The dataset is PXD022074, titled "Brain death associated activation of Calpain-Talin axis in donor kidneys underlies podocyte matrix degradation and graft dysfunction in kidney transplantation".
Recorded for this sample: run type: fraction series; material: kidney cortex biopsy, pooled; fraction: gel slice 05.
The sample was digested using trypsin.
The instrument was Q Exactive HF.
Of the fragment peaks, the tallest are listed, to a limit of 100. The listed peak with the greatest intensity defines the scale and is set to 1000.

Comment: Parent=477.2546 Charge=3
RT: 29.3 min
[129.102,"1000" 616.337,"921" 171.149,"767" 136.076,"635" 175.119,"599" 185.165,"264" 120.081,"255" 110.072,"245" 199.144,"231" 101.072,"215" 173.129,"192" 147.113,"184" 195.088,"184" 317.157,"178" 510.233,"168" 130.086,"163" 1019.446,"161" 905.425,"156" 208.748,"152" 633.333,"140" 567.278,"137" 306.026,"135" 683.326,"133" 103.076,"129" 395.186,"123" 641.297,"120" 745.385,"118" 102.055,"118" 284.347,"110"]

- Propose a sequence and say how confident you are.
  1) VVVLNC[+57.0215]EPSKER, near certain, 99%

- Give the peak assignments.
  y1+ = 175.12 | y5+ = 616.34 | y6+ = 745.39 | y7+ = 905.43 | y8+ = 1019.45 | y8++ = 510.23 | b2+ = 199.14 | a2+ = 171.15 | E immonium = 102.06

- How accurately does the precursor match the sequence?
  Taking 477.2538 as the calculated m/z, the error equals +1.7 ppm.